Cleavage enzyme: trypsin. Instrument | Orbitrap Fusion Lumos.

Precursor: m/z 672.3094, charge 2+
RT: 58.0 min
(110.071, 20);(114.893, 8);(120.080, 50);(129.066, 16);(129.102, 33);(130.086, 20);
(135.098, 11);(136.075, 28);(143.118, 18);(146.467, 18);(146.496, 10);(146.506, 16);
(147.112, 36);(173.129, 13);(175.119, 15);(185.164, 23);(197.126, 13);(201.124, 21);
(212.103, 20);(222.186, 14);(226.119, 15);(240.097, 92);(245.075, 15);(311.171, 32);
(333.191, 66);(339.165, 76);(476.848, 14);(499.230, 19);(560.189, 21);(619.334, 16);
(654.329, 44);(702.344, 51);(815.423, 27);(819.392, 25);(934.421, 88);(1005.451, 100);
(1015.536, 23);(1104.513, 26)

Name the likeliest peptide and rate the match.
- [Gln->pyro-Glu]-QQVADEDEIWK (very high)

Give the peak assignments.
129.102: y1-H2O
130.086: y1-NH3
147.112: y1
212.103: a2
240.097: b2
245.075: internal DE
311.171: a3
333.191: y2
339.165: b3
819.392: y6
934.421: y7
1005.451: y8
1104.513: y9

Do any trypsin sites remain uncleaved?
None were missed.

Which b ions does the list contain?
b2 and b3.

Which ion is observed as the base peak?
That peak, m/z 1005.451, is y8: the last 8 residues (ADEDEIWK), charge 1+.